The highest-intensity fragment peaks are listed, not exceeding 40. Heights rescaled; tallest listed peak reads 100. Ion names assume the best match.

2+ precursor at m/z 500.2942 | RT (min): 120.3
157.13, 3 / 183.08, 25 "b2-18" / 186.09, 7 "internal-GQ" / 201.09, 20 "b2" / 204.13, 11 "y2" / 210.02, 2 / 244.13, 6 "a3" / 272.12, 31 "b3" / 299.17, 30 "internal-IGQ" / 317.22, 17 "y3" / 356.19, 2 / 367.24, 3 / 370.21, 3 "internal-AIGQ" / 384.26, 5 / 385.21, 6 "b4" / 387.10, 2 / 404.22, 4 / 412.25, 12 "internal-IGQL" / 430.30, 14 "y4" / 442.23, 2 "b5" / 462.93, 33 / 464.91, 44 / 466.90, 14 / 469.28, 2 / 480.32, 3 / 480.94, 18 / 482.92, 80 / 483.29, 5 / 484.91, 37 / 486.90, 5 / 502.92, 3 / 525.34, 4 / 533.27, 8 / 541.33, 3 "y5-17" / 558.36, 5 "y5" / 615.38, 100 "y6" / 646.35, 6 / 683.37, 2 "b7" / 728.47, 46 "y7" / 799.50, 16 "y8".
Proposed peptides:
  [+42.0106]-SAAIGQLLGK | 0.99
Modified residues: acetylation on the N-terminus
Elemental formula: C44H78N12O14
Calculated mass: 998.5760 Da
Matched intensity: 56%
Protein: Uncharacterized protein (CHLRE_09g395350v5, A0A2K3DD83)
Order not shown by the fragments: S1-A2, G9-K10

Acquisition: The sample originates from Chlamydomonas reinhardtii. Digestion was done with trypsin. Instrument used: Q Exactive HF.